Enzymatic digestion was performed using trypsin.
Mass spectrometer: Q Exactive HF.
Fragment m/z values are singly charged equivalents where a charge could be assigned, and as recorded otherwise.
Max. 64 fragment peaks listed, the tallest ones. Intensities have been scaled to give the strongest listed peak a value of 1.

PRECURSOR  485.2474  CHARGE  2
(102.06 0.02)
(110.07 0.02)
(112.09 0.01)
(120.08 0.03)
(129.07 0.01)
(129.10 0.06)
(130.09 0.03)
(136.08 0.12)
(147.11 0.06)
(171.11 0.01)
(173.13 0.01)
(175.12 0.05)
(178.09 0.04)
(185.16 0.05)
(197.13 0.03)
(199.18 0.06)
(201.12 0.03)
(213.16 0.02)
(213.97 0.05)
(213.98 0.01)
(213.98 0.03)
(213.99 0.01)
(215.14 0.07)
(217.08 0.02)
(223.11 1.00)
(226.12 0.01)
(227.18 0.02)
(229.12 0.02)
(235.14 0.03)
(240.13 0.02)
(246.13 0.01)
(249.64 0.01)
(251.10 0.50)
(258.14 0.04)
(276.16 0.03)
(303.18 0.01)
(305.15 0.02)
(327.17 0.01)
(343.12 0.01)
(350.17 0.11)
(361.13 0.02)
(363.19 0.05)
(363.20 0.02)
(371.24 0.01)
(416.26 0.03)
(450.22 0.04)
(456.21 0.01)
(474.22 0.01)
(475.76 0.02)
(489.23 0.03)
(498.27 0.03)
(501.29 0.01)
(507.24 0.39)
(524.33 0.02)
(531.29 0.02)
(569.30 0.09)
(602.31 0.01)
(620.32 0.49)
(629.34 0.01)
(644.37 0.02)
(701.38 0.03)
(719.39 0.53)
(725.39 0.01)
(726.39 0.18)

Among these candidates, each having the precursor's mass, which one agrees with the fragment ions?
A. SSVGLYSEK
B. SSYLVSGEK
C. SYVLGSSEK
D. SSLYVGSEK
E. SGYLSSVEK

Choice C (SYVLGSSEK). Number of matched b and y ions: 3 for A, 2 for B, 9 for C, 3 for D and 2 for E.

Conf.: near certain, 99%
Assignments: 102.06 (E immonium); 129.10 (y1-18); 130.09 (y1-17); 136.08 (Y immonium); 147.11 (y1); 171.11 (int. LG); 185.16 (int. VL-28); 213.16 (int. VL); 217.08 (int. SE); 223.11 (a2); 251.10 (b2); 258.14 (y2-18); 276.16 (y2); 350.17 (b3); 361.13 (int. GSSE); 363.19 (y3); 450.22 (y4); 489.23 (y5-18); 507.24 (y5); 602.31 (y6-18); 620.32 (y6); 701.38 (y7-18); 719.39 (y7)